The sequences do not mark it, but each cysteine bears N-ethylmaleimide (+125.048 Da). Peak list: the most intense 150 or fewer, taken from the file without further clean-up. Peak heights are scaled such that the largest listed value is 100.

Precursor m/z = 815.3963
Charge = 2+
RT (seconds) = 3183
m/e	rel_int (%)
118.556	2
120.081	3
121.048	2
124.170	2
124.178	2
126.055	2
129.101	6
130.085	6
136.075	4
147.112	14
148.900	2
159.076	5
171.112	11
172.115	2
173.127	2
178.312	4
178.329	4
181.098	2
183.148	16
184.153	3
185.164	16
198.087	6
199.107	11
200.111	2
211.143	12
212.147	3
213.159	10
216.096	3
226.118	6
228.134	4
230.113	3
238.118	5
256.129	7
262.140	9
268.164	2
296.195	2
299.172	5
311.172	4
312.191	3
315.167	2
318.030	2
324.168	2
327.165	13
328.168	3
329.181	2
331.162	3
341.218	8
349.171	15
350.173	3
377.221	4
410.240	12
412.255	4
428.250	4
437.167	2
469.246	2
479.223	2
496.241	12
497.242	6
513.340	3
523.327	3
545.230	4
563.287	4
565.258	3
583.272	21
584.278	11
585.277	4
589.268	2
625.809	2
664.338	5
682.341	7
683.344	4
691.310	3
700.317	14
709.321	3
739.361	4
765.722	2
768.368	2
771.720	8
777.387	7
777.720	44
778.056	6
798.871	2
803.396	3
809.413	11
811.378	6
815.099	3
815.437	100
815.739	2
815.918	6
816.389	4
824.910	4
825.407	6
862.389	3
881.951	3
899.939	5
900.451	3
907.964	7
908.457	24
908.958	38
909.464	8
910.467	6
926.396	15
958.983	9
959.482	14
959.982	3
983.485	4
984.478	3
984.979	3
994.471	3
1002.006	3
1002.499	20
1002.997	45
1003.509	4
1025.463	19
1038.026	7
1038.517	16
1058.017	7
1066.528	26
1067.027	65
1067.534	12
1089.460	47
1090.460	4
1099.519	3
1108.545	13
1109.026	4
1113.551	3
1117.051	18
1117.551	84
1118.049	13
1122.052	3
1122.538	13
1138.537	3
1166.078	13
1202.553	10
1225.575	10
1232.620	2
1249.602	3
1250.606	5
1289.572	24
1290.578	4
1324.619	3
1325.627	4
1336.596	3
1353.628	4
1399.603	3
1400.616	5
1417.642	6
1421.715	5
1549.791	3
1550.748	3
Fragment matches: [(147.11, "y(1) +K"), (377.22, "y(3) +MV"), (563.29, "y(5) +GE"), (664.34, "y(6) +T"), (811.38, "y(7) +M[Oxidation]"), (926.40, "y(8) +D"), (1089.46, "y(9) +Y"), (545.23, "y(9) 2+"), (1202.55, "y(10) +I"), (1289.57, "y(11) +S"), (1417.64, "y(12) +Q"), (709.32, "y(12) 2+"), (213.16, "b(2) +IV"), (341.22, "b(3) +Q"), (428.25, "b(4) +S"), (129.10, "y(1)-H2O"), (130.09, "y(1)-NH3"), (1025.46, "y(9)-CH4SO"), (1138.54, "y(10)-CH4SO"), (1225.58, "y(11)-CH4SO"), (1353.63, "y(12)-CH4SO"), (1399.60, "y(12)-H2O"), (1400.62, "y(12)-NH3"), (700.32, "y(12)-H2O 2+"), (410.24, "b(4)-H2O"), (523.33, "b(5)-H2O"), (1003.51, "b(9)-CH4SO"), (185.16, "a(2)"), (311.17, "int QSI-H2O"), (315.17, "int VQS"), (329.18, "int QSI"), (136.08, "immonium Y"), (1090.46, "y(9) isotope"), (1290.58, "y(11) isotope")]
First choice: IVQSIYDM[Oxidation]TGEMVK - almost certain, 99%
Modifications: oxidation on M8 | Calculated mass: 1628.7790 Da | Precursor error: -0.6 ppm | Share of listed intensity explained: 22%

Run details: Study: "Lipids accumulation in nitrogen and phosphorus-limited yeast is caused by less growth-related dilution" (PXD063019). The study covers Yarrowia lipolytica and Rhodotorula toruloides. The sample: strain: IFO0880; material: cells; method: label-free data-dependent acquisition, Orbitrap Fusion Lumos. Cleavage enzyme: trypsin. Note that fragmentation was by HCD.